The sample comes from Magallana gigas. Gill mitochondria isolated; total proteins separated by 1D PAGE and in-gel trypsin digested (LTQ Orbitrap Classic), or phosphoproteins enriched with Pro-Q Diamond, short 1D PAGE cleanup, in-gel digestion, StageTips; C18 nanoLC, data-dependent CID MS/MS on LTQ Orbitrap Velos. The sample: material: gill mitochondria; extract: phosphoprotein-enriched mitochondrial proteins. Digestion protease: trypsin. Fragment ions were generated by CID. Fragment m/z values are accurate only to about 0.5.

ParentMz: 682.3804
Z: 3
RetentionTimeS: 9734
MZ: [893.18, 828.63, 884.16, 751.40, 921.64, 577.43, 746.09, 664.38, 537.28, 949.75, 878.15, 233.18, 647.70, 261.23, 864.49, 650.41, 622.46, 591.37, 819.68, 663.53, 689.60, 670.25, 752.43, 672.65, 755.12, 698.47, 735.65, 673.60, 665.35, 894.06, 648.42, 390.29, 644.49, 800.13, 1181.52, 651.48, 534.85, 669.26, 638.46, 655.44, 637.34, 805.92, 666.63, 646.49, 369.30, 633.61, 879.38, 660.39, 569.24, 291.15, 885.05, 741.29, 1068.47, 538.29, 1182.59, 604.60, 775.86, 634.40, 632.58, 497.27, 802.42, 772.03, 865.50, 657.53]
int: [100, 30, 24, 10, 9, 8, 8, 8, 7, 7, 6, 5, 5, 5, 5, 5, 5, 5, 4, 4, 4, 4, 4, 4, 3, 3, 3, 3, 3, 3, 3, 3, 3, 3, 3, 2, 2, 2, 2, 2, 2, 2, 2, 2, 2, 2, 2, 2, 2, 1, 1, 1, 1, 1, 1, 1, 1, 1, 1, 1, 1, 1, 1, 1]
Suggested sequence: FLEGELIHELLTIFVSGK
Assignment confidence: near certain
Modified residues: none
Precursor mass error: -2.5 ppm
Share of listed intensity explained: 71%
Bond coverage: 12 of 17
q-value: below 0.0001
Neutral mass: 2044.119 Da
Residues whose order the peaks leave open: E3-G4, H8-E9, F14-V15, G17-K18
Fragment ions: 537.28: y5 | 650.41: y6 | 751.40: y7 | 864.49: y8 | 622.46: y11++ | 735.65: y13++ | 800.13: y14++ | 893.18: y16++ | 949.75: y17++ | 261.23: b2 | 534.85: b9++ | 1181.52: b10 | 591.37: b10++ | 698.47: b12++ | 755.12: b13++ | 878.15: b15++ | 921.64: b16++ | 884.16: y16-H2O++ | 233.18: a2 | 828.63: y15++ or b14++ | 538.29: y5 isotope | 651.48: y6 isotope | 752.43: y7 isotope | 865.50: y8 isotope | 1182.59: b10 isotope